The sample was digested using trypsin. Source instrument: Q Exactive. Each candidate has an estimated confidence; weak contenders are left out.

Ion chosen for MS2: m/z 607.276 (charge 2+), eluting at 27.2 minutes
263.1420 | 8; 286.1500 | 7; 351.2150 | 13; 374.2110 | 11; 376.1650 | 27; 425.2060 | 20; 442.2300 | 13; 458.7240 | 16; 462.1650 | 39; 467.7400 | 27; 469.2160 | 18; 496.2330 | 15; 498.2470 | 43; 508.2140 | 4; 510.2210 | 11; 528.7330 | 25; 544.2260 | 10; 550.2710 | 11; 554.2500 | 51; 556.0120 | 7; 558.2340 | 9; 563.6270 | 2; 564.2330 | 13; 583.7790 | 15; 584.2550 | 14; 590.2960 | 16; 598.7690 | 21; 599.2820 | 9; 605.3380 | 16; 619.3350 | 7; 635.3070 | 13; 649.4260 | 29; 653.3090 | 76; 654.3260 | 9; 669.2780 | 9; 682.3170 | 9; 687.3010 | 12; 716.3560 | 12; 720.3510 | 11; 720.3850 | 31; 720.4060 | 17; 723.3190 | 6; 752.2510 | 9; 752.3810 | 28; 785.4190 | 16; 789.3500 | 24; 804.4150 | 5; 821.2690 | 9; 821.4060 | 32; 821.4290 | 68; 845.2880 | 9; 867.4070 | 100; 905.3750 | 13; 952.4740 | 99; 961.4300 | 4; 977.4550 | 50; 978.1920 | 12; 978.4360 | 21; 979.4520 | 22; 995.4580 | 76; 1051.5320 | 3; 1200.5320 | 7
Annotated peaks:
425.2060,y3
442.2300,internal QDVV
462.1650,b4
498.2470,y8^2
554.2500,y4
598.7690,precursor-NH3^2
635.3070,y5-H2O
653.3090,y5
752.3810,y6
789.3500,b7
867.4070,y7
977.4550,y8-H2O
978.4360,y8-NH3
995.4580,y8
Interpretation: SMQDVVEDYK
Certainty: very strong, 99%
PTMs: none
Chemical formula: C51H80N12O20S
Calculated monoisotopic mass: 1212.5333 Da
Matched intensity: 43%
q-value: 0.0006
Measured neutral mass: 1212.537 Da
Order not fixed by the main ion series: S1-M2, D8-K10